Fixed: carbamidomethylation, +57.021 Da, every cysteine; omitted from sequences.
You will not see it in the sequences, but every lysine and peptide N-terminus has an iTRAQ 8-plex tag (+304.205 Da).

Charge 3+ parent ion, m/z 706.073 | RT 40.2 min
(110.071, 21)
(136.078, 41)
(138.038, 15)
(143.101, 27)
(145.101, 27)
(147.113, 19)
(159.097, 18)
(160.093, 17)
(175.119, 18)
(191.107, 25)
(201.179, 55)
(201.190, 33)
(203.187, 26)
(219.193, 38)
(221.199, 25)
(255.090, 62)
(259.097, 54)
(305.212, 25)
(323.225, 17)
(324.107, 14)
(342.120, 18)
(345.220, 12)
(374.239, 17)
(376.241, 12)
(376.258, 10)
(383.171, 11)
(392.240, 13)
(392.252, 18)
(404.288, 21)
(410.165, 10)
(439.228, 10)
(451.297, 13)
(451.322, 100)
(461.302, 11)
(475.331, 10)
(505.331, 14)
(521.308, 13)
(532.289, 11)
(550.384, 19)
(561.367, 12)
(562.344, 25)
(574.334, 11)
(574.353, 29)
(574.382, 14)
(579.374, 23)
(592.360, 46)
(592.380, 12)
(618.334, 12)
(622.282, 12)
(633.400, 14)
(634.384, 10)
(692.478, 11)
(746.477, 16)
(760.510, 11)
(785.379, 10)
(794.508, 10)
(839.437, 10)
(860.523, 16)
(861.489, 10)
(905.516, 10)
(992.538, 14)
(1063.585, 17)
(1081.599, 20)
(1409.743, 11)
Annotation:
  451.322 y1 +K
  579.374 y2 +Q
  392.240 b1 +S
  505.331 b2 +L
  592.360 b3 +S
  1081.599 b8
  561.367 y2-18
  562.344 y2-17
  574.353 b3-18
  905.516 b6-18
  992.538 b7-18
  1063.585 b8-18
  305.212 whole tag
Proposed sequence: SLSPFSSALETLQK
Assignment confidence: strong, 90%
Elemental formula: C81[13C]14H158N22[15N]2O29; Theoretical neutral mass: 2115.2037 Da; Backbone bonds with an ion: 6 of 13; Measured neutral mass: 2115.197 Da; Order not shown by the fragments: P4-A8, L9-L12

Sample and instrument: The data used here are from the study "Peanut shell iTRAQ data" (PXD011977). The sample was prepared from Arachis hypogaea. Digest: trypsin. Measured on TripleTOF 5600.